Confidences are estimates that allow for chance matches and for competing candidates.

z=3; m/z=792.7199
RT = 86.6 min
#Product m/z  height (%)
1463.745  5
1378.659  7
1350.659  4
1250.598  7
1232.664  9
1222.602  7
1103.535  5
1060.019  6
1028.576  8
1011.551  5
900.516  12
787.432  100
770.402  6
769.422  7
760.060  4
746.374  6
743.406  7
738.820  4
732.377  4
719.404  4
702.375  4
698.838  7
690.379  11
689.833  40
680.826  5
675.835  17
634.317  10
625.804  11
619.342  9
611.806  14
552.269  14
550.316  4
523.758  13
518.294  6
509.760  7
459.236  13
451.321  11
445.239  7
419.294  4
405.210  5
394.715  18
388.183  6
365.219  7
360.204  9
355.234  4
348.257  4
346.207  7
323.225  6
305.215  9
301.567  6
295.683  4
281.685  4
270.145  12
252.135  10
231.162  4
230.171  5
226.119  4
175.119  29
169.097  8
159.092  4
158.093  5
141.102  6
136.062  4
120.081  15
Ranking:
  [TMTpro]-REES[Phospho]EEGFQIPATITER | secure, 99%
Formula: C92[13C]7H160N25[15N]2O38P | Theoretical neutral mass: 2375.1331 Da | Matched intensity: 72% | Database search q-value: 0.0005 | From protein: Serine/threonine-protein kinase DCLK1 (Dclk1, Q9JLM8) | Location: 389-405 | Protein's organism: Mus musculus
Ion assignments: y1 175.119 | y3 405.210 | y4 518.294 | y5 619.342 | y6 690.379 | y7 787.432 | y8 900.516 | y9 1028.576 | y11 1232.664 | b1^2 231.162 | b2^2 295.683 | b3 719.404 | b3^2 360.204 | b9^2 738.820 | y1-17 158.093 | y3-17 388.183 | y7-18 769.422 | y7-17 770.402 | y9-17 1011.551 | b3-17 702.375 | b4-98^2 394.715 | b5-98^2 459.236 | b6-98^2 523.758 | b7-98 1103.535 | b7-98^2 552.269 | b8-98 1250.598 | b8-98^2 625.804 | b9-98 1378.659 | b9-98^2 689.833 | b10-98^2 746.374 | precursor-98^3 760.060 | int(PA-28) 141.102 | int(PA) 169.097 | int(PAT-18) 252.135 | int(PAT) 270.145 | immonium F 120.081 | intact tag 305.215

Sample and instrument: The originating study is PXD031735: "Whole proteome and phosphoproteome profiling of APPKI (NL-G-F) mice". The sample derives from Mus musculus. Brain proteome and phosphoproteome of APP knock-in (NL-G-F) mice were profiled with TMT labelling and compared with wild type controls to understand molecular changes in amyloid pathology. Brains lysed, digested, labeled with 16 TMT tags and pooled; basic pH RP fractionation, 95% phosphopeptide enrichment and 5% whole proteome; nano-LC 2.5 h (proteome) or 4 h (phospho) gradient on Q Exactive HF. Sample conditions: material: brain. Cleavage enzyme: trypsin. MS/MS on Q Exactive HF, fragmentation by HCD.